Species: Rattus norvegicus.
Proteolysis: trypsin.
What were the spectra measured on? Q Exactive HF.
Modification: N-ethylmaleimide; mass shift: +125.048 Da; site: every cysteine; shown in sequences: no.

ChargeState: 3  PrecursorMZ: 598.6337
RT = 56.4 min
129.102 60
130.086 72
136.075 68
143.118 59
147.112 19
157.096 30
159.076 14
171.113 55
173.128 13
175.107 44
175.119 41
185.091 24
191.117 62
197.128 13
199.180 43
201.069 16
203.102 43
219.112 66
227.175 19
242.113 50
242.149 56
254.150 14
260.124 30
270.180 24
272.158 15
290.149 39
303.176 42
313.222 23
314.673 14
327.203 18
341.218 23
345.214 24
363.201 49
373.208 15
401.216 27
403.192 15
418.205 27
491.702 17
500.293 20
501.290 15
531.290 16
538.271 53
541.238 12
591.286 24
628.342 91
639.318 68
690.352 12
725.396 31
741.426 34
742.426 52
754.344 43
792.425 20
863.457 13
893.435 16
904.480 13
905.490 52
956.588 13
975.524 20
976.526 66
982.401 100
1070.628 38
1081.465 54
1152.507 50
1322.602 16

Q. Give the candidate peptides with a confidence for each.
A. TTGLVGLAVCDTPHER (confident)

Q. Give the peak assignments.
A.
a2	175.11
y1	175.12
b2-H2O	185.09
b2	203.10
b3-H2O	242.11
internal-GLA	242.15
internal-TGL-H2O	254.15
b3	260.12
internal-GLV	270.18
internal-TGL	272.16
internal-GLVG	327.20
internal-VGLA	341.22
a4	345.21
b4	373.21
y7++	491.70
y4	538.27
y8++	541.24
y5	639.32
y6	754.34
y7	982.40
y8	1081.47
y9	1152.51
y11	1322.60

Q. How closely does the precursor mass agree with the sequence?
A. Computed m/z 598.6332, giving +0.8 ppm error.

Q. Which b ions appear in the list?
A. b2, b3 and b4.